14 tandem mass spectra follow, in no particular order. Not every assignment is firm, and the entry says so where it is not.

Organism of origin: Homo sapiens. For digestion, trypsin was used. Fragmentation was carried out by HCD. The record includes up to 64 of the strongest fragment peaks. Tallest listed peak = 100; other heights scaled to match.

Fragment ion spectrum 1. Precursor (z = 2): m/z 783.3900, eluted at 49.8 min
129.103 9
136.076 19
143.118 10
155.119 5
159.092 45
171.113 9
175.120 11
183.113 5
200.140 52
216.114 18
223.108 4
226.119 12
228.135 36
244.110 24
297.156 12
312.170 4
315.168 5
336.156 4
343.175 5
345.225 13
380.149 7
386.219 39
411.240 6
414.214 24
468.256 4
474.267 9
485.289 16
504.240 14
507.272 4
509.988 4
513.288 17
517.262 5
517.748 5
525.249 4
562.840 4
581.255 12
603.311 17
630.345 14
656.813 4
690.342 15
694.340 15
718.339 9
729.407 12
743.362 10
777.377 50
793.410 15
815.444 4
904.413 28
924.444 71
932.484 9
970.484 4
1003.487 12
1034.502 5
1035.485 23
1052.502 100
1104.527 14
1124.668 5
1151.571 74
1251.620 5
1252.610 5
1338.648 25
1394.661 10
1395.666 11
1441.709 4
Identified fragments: 175.120 = y1, 345.225 = y3, 474.267 = y4, 603.311 = y5, 690.342 = y6, 777.377 = y7, 924.444 = y8, 1052.502 = y9, 1151.571 = y10, 1394.661 = y12, 171.113 = b2, 228.135 = b3, 414.214 = b4, 513.288 = b5, 1035.485 = y9-NH3, 517.748 = y9-H2O++, 143.118 = a2, 200.140 = a3, 386.219 = a4, 485.289 = a5, 216.114 = GW-CO internal, 244.110 = GW internal, 343.175 = GWV internal, 159.092 = W immonium, 1395.666 = y12 M+1
Best hit: GLGWVQFSSEEGLR with an M+1 precursor, 0.90
Molecular formula: C70H105N19O22 | Backbone bonds with an ion: 11 of 13 | Protein match: SRA stem-loop-interacting RNA-binding protein, mitochondrial (SLIRP, Q9GZT3) | Location: 61-74 | Organism: Homo sapiens | Order not fixed by the main ion series: G1-L2, G12-L13

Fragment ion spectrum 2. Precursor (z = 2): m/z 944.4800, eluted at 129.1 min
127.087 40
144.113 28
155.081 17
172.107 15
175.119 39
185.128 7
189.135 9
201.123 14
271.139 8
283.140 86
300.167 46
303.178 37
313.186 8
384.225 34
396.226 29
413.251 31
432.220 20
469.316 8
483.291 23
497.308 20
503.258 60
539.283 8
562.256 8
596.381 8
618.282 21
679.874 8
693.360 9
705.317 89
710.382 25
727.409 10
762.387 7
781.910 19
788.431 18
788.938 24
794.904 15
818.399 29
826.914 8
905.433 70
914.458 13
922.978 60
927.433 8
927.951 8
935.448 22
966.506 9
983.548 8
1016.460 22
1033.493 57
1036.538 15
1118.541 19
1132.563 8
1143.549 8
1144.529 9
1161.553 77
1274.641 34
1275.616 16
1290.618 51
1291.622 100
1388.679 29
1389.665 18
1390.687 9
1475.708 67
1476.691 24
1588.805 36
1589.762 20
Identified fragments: 175.119 = y1, 303.178 = y2, 432.220 = y3, 503.258 = y4, 618.282 = y5, 705.317 = y6, 818.399 = y7, 905.433 = y8, 1033.493 = y9, 1161.553 = y10, 1274.641 = y11, 1388.679 = y12, 1475.708 = y13, 1588.805 = y14, 794.904 = y14++, 172.107 = b1, 300.167 = b2, 413.251 = b3, 727.409 = b6, 693.360 = b12++, 1016.460 = y9-NH3, 1143.549 = y10-H2O, 1144.529 = y10-NH3, 283.140 = b2-NH3, 396.226 = b3-NH3, 710.382 = b6-NH3, 966.506 = b8-NH3, 144.113 = a1, 201.123 = IS internal
Best hit: [Carbamyl]-KQISNLQQSISDAEQR, 0.99
Molecular formula: C76H130N26O30 | Backbone bonds with an ion: 15 of 15 | Protein match: Keratin, type II cytoskeletal 1 (KRT1, P04264) | Location: 417-432 | Organism: Homo sapiens | Order not fixed by the main ion series: none

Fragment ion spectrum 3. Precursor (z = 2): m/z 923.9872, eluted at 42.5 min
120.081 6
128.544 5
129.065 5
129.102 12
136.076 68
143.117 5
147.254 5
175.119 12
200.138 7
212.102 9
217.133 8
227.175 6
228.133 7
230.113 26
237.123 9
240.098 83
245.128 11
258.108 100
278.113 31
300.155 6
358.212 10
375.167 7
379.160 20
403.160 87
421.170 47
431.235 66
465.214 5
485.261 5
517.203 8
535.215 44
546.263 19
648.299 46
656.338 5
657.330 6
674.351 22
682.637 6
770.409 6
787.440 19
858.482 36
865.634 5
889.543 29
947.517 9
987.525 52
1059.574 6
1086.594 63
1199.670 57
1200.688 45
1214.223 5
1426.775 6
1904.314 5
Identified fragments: 175.119 = y1, 431.235 = y3, 546.263 = y4, 674.351 = y5, 787.440 = y6, 858.482 = y7, 987.525 = y8, 1086.594 = y9, 1199.670 = y10, 648.299 = b6, 656.338 = y5-H2O, 657.330 = y5-NH3, 770.409 = y6-NH3, 485.261 = y8-H2O++, 278.113 = YN internal, 300.155 = VEA internal, 379.160 = TYN internal, 136.076 = Y immonium
Best hit: [Acetyl]-GATYNVIVEALKDQQR, 0.99
Molecular formula: C80H131N23O27 | Backbone bonds with an ion: 9 of 15 | Protein match: Fibronectin (FN1, P02751) | Location: 2256-2271 | Organism: Homo sapiens | Order not fixed by the main ion series: G1-V6

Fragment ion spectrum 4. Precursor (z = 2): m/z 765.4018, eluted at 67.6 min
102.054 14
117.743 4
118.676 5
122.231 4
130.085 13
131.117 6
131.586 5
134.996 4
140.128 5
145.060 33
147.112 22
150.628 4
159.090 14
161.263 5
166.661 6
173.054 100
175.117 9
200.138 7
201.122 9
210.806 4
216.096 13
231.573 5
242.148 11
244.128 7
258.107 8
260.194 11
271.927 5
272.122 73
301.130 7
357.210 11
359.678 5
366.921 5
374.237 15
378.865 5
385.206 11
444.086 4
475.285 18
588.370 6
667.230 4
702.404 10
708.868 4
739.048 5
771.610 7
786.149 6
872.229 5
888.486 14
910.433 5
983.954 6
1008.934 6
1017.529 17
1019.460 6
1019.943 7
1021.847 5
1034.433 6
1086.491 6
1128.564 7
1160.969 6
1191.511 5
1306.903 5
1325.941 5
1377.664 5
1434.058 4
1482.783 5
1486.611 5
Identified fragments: 147.112 = y1, 260.194 = y2, 374.237 = y3, 475.285 = y4, 588.370 = y5, 702.404 = y6, 888.486 = y7, 1017.529 = y8, 173.054 = b1, 272.122 = b2, 385.206 = b3, 130.085 = y1-NH3, 1128.564 = y9-NH3, 145.060 = a1, 244.128 = a2, 357.210 = a3, 216.096 = TN internal, 242.148 = IQ internal, 258.107 = QE internal, 301.130 = WN internal, 102.054 = E immonium, 159.090 = W immonium
Best hit: [Carbamyl]-EVIQEWNLTNIK, 0.99
Molecular formula: C68H108N18O22 | Backbone bonds with an ion: 11 of 11 | Protein match: Talin-1 (TLN1, Q9Y490) | Location: 346-357 | Organism: Homo sapiens | Order not fixed by the main ion series: none

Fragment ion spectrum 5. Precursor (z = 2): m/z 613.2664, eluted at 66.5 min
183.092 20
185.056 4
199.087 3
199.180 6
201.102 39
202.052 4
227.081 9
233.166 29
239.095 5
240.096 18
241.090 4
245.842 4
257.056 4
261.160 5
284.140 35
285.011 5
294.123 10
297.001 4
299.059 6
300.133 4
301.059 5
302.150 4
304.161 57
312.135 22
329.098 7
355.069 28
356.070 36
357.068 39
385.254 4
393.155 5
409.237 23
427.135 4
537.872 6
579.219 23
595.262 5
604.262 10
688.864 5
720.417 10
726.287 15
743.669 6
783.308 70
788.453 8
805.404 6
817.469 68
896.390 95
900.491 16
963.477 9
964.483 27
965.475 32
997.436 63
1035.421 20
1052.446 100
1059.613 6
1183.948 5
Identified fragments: 304.161 = y2, 579.219 = y4, 726.287 = y5, 783.308 = y6, 896.390 = y7, 997.436 = y8, 312.135 = b2-H2O, 201.102 = a1, 302.150 = a2, 604.262 = p-H2O++
Best hit: [Acetyl]-WTLGFC[Carbamidomethyl]DER, 0.99
Molecular formula: C54H76N14O17S | Backbone bonds with an ion: 6 of 8 | Protein match: 6-phosphogluconolactonase (PGLS, O95336) | Location: 73-81 | Organism: Homo sapiens | Order not fixed by the main ion series: C6-D7, E8-R9

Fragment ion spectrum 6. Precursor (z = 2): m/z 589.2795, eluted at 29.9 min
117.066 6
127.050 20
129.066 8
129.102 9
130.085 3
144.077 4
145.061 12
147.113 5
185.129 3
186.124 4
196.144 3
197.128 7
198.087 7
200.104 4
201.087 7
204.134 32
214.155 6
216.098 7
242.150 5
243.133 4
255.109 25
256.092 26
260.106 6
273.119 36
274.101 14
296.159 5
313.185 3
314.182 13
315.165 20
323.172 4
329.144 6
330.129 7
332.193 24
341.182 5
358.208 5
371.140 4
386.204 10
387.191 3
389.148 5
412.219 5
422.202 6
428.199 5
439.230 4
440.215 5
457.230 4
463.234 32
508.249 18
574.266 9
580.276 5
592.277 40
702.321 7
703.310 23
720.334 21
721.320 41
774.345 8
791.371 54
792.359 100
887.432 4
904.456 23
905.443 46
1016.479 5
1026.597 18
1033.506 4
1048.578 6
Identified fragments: 147.113 = y1, 204.134 = y2, 332.193 = y3, 463.234 = y4, 592.277 = y5, 721.320 = y6, 792.359 = y7, 905.443 = y8, 1033.506 = y9, 145.061 = b2, 273.119 = b3, 386.204 = b4, 129.102 = y1-H2O, 130.085 = y1-NH3, 186.124 = y2-H2O, 314.182 = y3-H2O, 315.165 = y3-NH3, 574.266 = y5-H2O, 703.310 = y6-H2O, 774.345 = y7-H2O, 887.432 = y8-H2O, 1016.479 = y9-NH3, 508.249 = y9-H2O++, 127.050 = b2-H2O, 255.109 = b3-H2O, 256.092 = b3-NH3, 439.230 = b5-H2O, 440.215 = b5-NH3, 117.066 = a2, 358.208 = a4, 580.276 = p-H2O++, 185.129 = LA internal, 198.087 = SQ-H2O internal, 201.087 = AQ[Deamidated] internal, 214.155 = QL-CO internal, 216.098 = SQ internal, 242.150 = QL internal, 260.106 = MQ internal, 313.185 = QLA internal, 330.129 = AQ[Deamidated]E internal, 371.140 = EMQ-H2O internal, 389.148 = EMQ internal
Best hit: GSQLAQ[Deamidated]EMQGK, 0.98
Molecular formula: C47H80N14O19S | Backbone bonds with an ion: 9 of 10 | Protein match: Fanconi anemia core complex-associated protein 24 (FAAP24, Q9BTP7) | Location: 27-37 | Organism: Homo sapiens | Order not fixed by the main ion series: G1-S2

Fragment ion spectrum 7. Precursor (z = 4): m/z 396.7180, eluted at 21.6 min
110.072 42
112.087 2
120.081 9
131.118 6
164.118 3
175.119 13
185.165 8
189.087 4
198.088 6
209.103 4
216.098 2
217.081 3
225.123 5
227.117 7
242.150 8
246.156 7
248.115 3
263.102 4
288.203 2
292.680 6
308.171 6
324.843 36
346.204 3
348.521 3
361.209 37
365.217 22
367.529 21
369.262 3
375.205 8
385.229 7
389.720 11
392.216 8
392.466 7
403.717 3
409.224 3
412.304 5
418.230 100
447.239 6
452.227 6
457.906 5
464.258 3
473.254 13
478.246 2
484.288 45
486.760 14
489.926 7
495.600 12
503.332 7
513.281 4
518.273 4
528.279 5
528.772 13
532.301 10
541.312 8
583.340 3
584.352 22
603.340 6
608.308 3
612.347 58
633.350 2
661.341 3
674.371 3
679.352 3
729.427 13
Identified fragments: 175.119 = y1, 246.156 = y2, 346.204 = y6++, 389.720 = y7++, 418.230 = y8++, 486.760 = y9++, 324.843 = y9+++, 348.521 = y10+++, 367.529 = y11+++, 608.308 = y12++, 457.906 = y13+++, 495.600 = y14+++, 369.262 = b3, 484.288 = b4, 541.312 = b5, 612.347 = b6, 375.205 = b7++, 403.717 = b8++, 518.273 = b11++, 385.229 = y3-NH3, 532.301 = y4-NH3, 603.340 = y5-NH3, 674.371 = y6-NH3, 409.224 = y8-H2O++, 478.246 = y9-NH3++, 661.341 = b13-NH3++, 185.165 = a2, 584.352 = a6, 392.216 = p-H2O++++, 392.466 = p-NH3++++, 198.088 = GSA-H2O internal, 209.103 = AH internal, 216.098 = GSA internal, 110.072 = H immonium, 112.087 = R-NH3 immonium, 120.081 = F immonium
Best hit: VLRDGAHGSAAFRAR, 0.99
Molecular formula: C67H110N26O19 | Backbone bonds with an ion: 12 of 14 | Protein match: Gamma-glutamylaminecyclotransferase (GGACT, Q9BVM4) | Location: 19-33 | Organism: Homo sapiens | Order not fixed by the main ion series: F12-R13

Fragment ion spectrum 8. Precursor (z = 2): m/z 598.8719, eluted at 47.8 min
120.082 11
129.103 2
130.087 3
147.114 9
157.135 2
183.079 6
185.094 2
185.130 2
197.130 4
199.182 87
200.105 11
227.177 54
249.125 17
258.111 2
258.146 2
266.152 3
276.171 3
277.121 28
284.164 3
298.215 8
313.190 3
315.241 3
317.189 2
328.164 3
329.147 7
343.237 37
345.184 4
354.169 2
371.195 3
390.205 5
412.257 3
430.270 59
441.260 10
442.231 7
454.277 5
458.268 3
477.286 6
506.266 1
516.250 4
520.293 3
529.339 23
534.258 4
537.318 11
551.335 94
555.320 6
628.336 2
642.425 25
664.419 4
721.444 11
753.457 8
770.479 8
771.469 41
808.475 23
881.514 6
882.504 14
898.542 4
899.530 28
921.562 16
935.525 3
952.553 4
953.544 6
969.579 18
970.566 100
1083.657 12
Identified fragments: 147.114 = y1, 343.237 = y3, 430.270 = y4, 529.339 = y5, 642.425 = y6, 771.469 = y7, 899.530 = y8, 970.566 = y9, 1083.657 = y10, 227.177 = b2, 298.215 = b3, 555.320 = b5, 129.103 = y1-H2O, 130.087 = y1-NH3, 412.257 = y4-H2O, 753.457 = y7-H2O, 881.514 = y8-H2O, 882.504 = y8-NH3, 441.260 = y8-H2O++, 952.553 = y9-H2O, 953.544 = y9-NH3, 199.182 = a2, 157.135 = LA-CO internal, 185.094 = SP internal, 185.130 = LA internal, 197.130 = PV internal, 200.105 = AQ internal, 258.111 = QQ[Deamidated] internal, 266.152 = VSP-H2O internal, 284.164 = VSP internal, 313.190 = LAQ internal, 329.147 = AQQ[Deamidated] internal, 371.195 = QQ[Deamidated]L internal, 442.231 = LAQQ[Deamidated] internal
Best hit: LLAQQ[Deamidated]LVSPVK, 0.98
Molecular formula: C55H97N13O16 | Backbone bonds with an ion: 9 of 10 | Protein match: Malonyl-CoA-acyl carrier protein transacylase, mitochondrial (MCAT, Q8IVS2) | Location: 315-325 | Organism: Homo sapiens | Order not fixed by the main ion series: P9-V10

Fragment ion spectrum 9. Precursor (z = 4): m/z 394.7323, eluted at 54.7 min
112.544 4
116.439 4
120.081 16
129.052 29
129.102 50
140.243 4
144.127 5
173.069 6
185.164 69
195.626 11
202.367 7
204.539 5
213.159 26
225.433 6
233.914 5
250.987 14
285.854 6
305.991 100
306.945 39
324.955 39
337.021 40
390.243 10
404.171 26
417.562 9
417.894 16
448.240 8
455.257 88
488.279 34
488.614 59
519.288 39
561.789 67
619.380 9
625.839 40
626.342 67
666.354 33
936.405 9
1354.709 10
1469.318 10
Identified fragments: 390.243 = y3, 195.626 = y3++, 519.288 = y4, 666.354 = y5, 561.789 = y9++, 625.839 = y10++, 417.562 = y10+++, 455.257 = y11+++, 488.279 = y12+++, 213.159 = b2, 185.164 = a2, 120.081 = F immonium, 488.614 = y12+++ M+1
Best hit: LVLKIDDIFESKR, 0.99
Molecular formula: C72H122N18O21 | Backbone bonds with an ion: 7 of 12 | Protein match: DENN domain-containing protein 2C (DENND2C, Q68D51) | Location: 410-422 | Organism: Homo sapiens | Order not fixed by the main ion series: I5-I8, S11-R13

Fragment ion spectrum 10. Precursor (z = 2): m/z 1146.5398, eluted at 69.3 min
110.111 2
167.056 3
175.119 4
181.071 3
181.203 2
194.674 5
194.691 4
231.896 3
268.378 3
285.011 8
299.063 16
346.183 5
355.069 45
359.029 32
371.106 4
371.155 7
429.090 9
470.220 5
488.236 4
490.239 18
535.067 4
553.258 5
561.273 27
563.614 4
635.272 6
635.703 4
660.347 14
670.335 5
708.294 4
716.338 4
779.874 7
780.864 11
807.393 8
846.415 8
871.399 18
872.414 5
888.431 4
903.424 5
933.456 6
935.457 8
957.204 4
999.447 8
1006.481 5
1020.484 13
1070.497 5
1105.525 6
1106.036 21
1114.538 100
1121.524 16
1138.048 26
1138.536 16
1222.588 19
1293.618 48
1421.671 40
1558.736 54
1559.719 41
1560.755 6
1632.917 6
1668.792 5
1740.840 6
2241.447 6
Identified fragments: 175.119 = y1, 346.183 = y3, 490.239 = y5, 561.273 = y6, 660.347 = y7, 846.415 = y8, 933.456 = y9, 1020.484 = y10, 1121.524 = y11, 1222.588 = y12, 1293.618 = y13, 1421.671 = y14, 1558.736 = y15, 779.874 = y15++, 488.236 = b5, 635.272 = b6, 871.399 = b8, 999.447 = b9, 1070.497 = b10, 1740.840 = y17-CH4SO, 371.155 = b4-H2O, 470.220 = b5-H2O, 716.338 = b7-H2O, 935.457 = b9-CH4SO, 1114.538 = p-CH4SO++
Best hit: ASETVM[Oxidation]VHQATTSSWVAGSGNR, 0.99
Molecular formula: C94H150N30O35S | Backbone bonds with an ion: 15 of 21 | Protein match: Sushi domain-containing protein 6 (SUSD6, Q92537) | Location: 246-267 | Organism: Homo sapiens | Order not fixed by the main ion series: A1-V5, G18-S19, G20-N21

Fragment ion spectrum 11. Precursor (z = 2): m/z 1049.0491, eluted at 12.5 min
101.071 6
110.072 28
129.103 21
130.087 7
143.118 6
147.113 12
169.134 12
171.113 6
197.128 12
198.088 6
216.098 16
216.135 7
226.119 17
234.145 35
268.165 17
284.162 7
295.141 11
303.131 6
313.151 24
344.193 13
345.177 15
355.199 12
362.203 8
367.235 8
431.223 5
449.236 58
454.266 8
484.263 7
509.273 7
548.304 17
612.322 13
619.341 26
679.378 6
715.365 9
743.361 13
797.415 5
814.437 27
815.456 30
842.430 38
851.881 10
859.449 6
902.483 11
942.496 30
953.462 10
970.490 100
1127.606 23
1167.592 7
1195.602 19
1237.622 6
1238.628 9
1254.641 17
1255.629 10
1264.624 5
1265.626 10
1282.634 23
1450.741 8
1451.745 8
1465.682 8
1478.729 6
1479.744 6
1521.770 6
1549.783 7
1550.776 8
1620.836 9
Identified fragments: 147.113 = y1, 234.145 = y2, 362.203 = y3, 449.236 = y4, 548.304 = y5, 619.341 = y6, 815.456 = y8, 1127.606 = y11, 484.263 = b4, 612.322 = b5, 743.361 = b6, 842.430 = b7, 970.490 = b8, 1195.602 = b10, 1282.634 = b11, 1549.783 = b14, 129.103 = y1-H2O, 130.087 = y1-NH3, 216.135 = y2-H2O, 344.193 = y3-H2O, 345.177 = y3-NH3, 431.223 = y4-H2O, 1238.628 = y12-NH3, 953.462 = b8-NH3, 1264.624 = b11-H2O, 859.449 = b16-H2O++, 715.365 = a6, 814.437 = a7, 942.496 = a8, 1254.641 = a11, 143.118 = VA-CO internal, 169.134 = PV-CO internal, 171.113 = VA internal, 197.128 = PV internal, 198.088 = QS-H2O internal, 216.098 = QS internal, 226.119 = QP internal, 268.165 = PVA internal, 284.162 = SPV internal, 295.141 = PQS-H2O internal, 303.131 = SQS internal, 313.151 = PQS internal, 355.199 = SPVA internal, 367.235 = PVAV internal, 454.266 = PVAVS internal, 509.273 = PQSPV internal, 101.071 = Q immonium, 1550.776 = b14 M+1
Best hit: RQAQQMVQPQSPVAVSQSK, 0.99
Molecular formula: C87H149N29O29S | Backbone bonds with an ion: 13 of 18 | Protein match: Fibronectin (FN1, P02751) | Location: 31-49 | Organism: Homo sapiens | Order not fixed by the main ion series: R1-Q4, P9-Q10, P12-V13

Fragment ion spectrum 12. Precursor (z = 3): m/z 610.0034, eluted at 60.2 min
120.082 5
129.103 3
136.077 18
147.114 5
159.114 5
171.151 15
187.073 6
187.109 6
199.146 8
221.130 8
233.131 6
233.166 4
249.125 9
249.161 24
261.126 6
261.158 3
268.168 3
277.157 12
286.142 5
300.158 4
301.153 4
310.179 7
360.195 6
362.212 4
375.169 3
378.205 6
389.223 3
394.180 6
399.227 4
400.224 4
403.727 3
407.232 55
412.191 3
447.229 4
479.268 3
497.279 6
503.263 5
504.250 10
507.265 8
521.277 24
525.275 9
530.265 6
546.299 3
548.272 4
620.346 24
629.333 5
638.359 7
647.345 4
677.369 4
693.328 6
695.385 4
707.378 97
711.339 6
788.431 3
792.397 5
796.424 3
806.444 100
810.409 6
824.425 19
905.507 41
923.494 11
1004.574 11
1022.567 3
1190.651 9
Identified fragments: 147.114 = y1, 310.179 = y2, 407.232 = y3, 521.277 = y4, 620.346 = y5, 707.378 = y6, 806.444 = y7, 403.727 = y7++, 905.507 = y8, 1190.651 = y11, 277.157 = b2, 378.205 = b3, 525.275 = b4, 638.359 = b5, 695.385 = b6, 824.425 = b7, 923.494 = b8, 1022.567 = b9, 129.103 = y1-H2O, 389.223 = y3-H2O, 503.263 = y4-H2O, 504.250 = y4-NH3, 788.431 = y7-H2O, 360.195 = b3-H2O, 507.265 = b4-H2O, 677.369 = b6-H2O, 249.161 = a2, 497.279 = a4, 159.114 = VS-CO internal, 171.151 = VV-CO internal, 187.073 = GE internal, 187.109 = VS internal, 199.146 = VV internal, 221.130 = TF-CO internal, 233.131 = PY-CO internal, 249.125 = TF internal, 261.126 = PY internal, 286.142 = GEV internal, 300.158 = IGE internal, 301.153 = SVN internal, 362.212 = TFI internal, 375.169 = NPY internal, 394.180 = YTF-H2O internal, 399.227 = IGEV internal, 400.224 = VSVN internal, 412.191 = YTF internal, 447.229 = FIGE internal, 120.082 = F immonium, 136.077 = Y immonium
Best hit: IYTFIGEVVVSVNPYK, 0.99
Molecular formula: C88H134N18O24 | Backbone bonds with an ion: 14 of 15 | Protein match: Unconventional myosin-Id (MYO1D, O94832) | Location: 38-53 | Organism: Homo sapiens | Order not fixed by the main ion series: I1-Y2

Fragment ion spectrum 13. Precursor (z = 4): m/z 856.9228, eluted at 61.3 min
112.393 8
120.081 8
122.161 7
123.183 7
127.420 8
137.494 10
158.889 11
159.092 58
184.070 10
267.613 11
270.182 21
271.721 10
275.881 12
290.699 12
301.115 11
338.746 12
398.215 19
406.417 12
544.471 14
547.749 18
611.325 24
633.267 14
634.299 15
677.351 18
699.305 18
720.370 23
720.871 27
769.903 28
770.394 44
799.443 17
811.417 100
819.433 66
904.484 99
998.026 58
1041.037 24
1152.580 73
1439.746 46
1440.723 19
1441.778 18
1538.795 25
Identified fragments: 398.215 = y3, 611.325 = y5, 811.417 = y7, 1152.580 = y10, 1439.746 = y13, 720.370 = y13++, 1538.795 = y14, 769.903 = y14++, 819.433 = y15++, 904.484 = y17++, 1041.037 = y19++, 634.299 = b5, 547.749 = b9-H2O++, 270.182 = GLV internal, 120.081 = F immonium, 159.092 = W immonium, 720.871 = y13++ M+1
Best hit: NPM[Oxidation]FKFETTMTSWGLVVSSINNIAENVNHK, 0.75; alternatively NPMFKFETTM[Oxidation]TSWGLVVSSINNIAENVNHK, 0.15
Protein match: Cobalamin binding intrinsic factor (CBLIF, P27352) | Location: 354-383 | Organism: Homo sapiens

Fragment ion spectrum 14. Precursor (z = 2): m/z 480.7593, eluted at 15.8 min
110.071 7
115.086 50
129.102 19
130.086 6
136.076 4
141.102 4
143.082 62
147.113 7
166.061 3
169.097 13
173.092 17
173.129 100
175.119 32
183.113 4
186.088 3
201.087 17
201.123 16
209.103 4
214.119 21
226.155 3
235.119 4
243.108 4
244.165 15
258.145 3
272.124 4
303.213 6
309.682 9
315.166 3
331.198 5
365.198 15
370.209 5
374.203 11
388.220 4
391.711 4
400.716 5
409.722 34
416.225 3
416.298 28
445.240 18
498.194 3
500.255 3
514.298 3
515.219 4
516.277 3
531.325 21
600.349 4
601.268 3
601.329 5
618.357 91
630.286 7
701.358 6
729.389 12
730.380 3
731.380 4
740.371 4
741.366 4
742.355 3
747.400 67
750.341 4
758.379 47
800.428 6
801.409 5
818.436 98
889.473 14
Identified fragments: 175.119 = y1, 303.213 = y2, 416.298 = y3, 531.325 = y4, 618.357 = y5, 309.682 = y5++, 747.400 = y6, 374.203 = y6++, 818.436 = y7, 409.722 = y7++, 889.473 = y8, 445.240 = y8++, 143.082 = b2, 214.119 = b3, 514.298 = y4-NH3, 600.349 = y5-H2O, 601.329 = y5-NH3, 729.389 = y6-H2O, 730.380 = y6-NH3, 365.198 = y6-H2O++, 800.428 = y7-H2O, 801.409 = y7-NH3, 400.716 = y7-H2O++, 115.086 = a2, 173.092 = AE-CO internal, 201.087 = AE internal, 272.124 = AAE internal
Best hit: AAAESDLKR, 0.99
Molecular formula: C39H69N13O15 | Backbone bonds with an ion: 8 of 8 | Protein match: Dedicator of cytokinesis protein 2 (DOCK2, Q92608) | Location: 1714-1722 | Organism: Homo sapiens | Order not fixed by the main ion series: none
Looks chimeric with: SLGGQQGSPK (2+), giving 147.113 = y1, 201.123 = b2, 244.165 = y2, 258.145 = b3, 315.166 = b4, 331.198 = y3, 388.220 = y4, 516.277 = y5, 701.358 = y7, 758.379 = y8